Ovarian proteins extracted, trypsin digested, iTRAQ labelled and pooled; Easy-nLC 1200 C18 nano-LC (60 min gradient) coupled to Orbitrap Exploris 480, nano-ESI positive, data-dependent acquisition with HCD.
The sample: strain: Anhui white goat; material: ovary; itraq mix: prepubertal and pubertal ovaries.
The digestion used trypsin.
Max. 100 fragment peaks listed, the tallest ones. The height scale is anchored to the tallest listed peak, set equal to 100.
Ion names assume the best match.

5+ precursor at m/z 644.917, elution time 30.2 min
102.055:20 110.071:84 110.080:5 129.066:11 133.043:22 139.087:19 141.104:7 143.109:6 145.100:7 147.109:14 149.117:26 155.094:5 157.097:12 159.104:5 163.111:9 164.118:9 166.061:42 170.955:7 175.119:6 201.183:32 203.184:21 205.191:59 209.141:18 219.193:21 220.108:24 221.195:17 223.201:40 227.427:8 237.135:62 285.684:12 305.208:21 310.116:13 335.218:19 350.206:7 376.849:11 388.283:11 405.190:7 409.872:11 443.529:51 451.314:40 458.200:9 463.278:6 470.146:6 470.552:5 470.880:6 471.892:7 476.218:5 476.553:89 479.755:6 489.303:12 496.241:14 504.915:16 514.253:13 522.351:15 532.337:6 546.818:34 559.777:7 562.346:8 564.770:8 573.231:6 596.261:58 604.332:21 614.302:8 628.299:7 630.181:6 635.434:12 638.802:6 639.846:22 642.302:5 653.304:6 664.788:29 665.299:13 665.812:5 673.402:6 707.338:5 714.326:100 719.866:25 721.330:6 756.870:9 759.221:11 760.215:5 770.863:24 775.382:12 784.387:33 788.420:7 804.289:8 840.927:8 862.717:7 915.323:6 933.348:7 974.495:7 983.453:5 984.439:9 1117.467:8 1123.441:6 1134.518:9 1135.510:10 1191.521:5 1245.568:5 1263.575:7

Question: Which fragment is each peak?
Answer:
y1	451.314
y2	522.351
y3	635.434
y6^2+	489.303
y7^2+	546.818
y8^2+	604.332
y9^2+	639.846
y10^2+	719.866
y11^2+	784.387
y12^2+	840.927
b2	237.135
b3^2+	335.218
b5^2+	479.755
b6^2+	559.777
b7^2+	628.299
b9^2+	714.326
b9^3+	476.553
b10^2+	770.863
b10^3+	514.253
b19^3+	862.717
y11-H2O^2+	775.382
y15-H2O^2+	974.495
b17-H2O^2+	1191.521
a2	209.141
int HGD	310.116
int ADDR	458.200
int C[Carbamidomethyl]HGD	470.146
int K[iTRAQ8plex]E	562.346
Imm-E	102.055
Imm-H	110.071
Imm-C(cam)	133.043

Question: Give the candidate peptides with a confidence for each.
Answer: VHK[iTRAQ8plex]EC[Carbamidomethyl]C[Carbamidomethyl]HGDLLEC[Carbamidomethyl]ADDRADLAK[iTRAQ8plex]
Confidence in the match: 99%
Runners-up: -

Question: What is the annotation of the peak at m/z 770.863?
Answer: Ion b10^2+ is the peak at m/z 770.863: the first 10 residues (VHKECCHGDL), charge 2+.

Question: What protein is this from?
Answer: Albumin (ALB, P02769, Bos taurus), residues 264 to 285; number of other genes with the same peptide: 2.

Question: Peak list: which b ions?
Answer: b2, b3, b5, b6, b7, b9, b10 and b19.

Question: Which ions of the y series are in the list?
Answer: y1, y2, y3, y6, y7, y8, y9, y10, y11 and y12.